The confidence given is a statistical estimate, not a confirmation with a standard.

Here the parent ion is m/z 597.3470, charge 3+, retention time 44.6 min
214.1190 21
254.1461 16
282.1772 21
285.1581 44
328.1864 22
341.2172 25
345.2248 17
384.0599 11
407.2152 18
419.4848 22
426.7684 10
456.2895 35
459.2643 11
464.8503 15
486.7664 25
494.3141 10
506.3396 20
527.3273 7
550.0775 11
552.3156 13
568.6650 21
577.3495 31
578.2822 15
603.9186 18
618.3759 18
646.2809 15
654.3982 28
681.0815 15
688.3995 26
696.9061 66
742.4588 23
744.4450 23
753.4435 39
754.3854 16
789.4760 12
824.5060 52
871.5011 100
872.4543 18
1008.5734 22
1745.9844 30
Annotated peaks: {"y3 +AVR": 345.2248, "y4 +N": 459.2643, "y7 +LAV": 742.4588, "y8 +E": 871.5011, "y13²⁺": 696.9061, "y14²⁺ +L": 753.4435, "b3 +AAA": 214.1190, "b4 +A": 285.1581, "y10-H2O²⁺": 552.3156, "y14-H2O²⁺": 744.4450}
Top candidate: AAAALSLALHELAVNAVR
Confidence: 90%
Modifications: none; Formula: C79H136N24O23; Error: -1.0 ppm; Intensity explained: 37%; Bond coverage: 7 of 17; From protein: histidine kinase (CCNA_03675, A0A0H3CCT3); Location: 368-385; Observed mass: 1789.019 Da

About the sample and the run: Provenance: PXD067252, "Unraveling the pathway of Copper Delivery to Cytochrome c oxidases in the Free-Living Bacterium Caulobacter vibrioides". The sample originates from Caulobacter vibrioides NA1000. Experimental condition: strain: NA1000; material: whole cells. Protease for the digest: trypsin. Tandem mass spectra were obtained on timsTOF Pro.